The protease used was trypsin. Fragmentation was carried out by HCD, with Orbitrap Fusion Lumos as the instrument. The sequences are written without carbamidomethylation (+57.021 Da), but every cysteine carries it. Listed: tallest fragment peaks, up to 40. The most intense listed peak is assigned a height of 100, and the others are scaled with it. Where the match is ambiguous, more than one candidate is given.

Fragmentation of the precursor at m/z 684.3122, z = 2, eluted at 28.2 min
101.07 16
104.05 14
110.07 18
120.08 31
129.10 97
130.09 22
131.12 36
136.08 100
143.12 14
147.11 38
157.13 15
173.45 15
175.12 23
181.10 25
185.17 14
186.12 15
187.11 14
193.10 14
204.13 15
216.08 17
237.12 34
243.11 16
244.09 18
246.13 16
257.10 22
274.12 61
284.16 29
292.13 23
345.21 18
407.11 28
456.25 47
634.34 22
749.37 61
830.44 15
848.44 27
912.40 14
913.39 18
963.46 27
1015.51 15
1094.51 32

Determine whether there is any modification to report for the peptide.
Yes; deamidation on N6.

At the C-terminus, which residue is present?
It is lysine (K).

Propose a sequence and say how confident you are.
ICMDVN(+0.98)GTTEVK
Est. probability: 99%

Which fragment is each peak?
mz,ion
147.11,y1
634.34,y6
749.37,y7
848.44,y8
963.46,y9
1094.51,y10
274.12,b2
129.10,y1-H2O
130.09,y1-NH3
246.13,a2
407.11,int. CMD
104.05,immonium M

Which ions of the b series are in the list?
b2.